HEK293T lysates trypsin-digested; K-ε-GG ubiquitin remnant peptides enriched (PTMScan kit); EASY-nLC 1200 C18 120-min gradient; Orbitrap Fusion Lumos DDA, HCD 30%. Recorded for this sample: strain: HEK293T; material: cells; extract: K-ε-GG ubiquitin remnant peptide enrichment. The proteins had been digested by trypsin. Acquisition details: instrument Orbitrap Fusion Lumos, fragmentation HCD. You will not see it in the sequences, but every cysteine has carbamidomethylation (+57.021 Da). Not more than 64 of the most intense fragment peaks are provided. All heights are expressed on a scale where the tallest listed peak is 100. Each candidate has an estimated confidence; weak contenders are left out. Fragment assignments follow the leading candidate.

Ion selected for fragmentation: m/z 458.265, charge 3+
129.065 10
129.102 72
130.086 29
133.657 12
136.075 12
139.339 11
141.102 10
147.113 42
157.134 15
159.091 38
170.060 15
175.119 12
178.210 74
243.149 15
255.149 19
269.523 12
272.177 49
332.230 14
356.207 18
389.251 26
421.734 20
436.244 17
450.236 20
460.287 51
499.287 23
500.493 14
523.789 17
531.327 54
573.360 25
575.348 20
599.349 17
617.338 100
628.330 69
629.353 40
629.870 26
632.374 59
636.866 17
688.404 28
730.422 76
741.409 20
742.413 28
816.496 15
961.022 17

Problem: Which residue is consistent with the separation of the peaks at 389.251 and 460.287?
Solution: The spacing of 71.036 matches alanine (A), whose residue mass is 71.037.

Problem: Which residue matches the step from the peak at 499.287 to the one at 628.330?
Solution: Between the peaks lies a gap of 129.043, matching glutamate (E), for which the residue mass is 129.043.

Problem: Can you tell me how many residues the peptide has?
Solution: The peptide is 11 residues long.

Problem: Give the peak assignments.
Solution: y1 +K 147.113 | y2 +K[+114.0429] 389.251 | y3 +A 460.287 | y4 +A 531.327 | y5 +T 632.374 | b4 499.287 | b5 +E 628.330 | b6 +L 741.409 | b7^2 +T 421.734 | y1-H2O 129.102 | y1-NH3 130.086

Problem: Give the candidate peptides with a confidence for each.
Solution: {"KIEQELTAAK[+114.0429]K": "99%"}

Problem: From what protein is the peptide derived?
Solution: Charged multivesicular body protein 4b (CHMP4B, Q9H444), residues 46 to 56.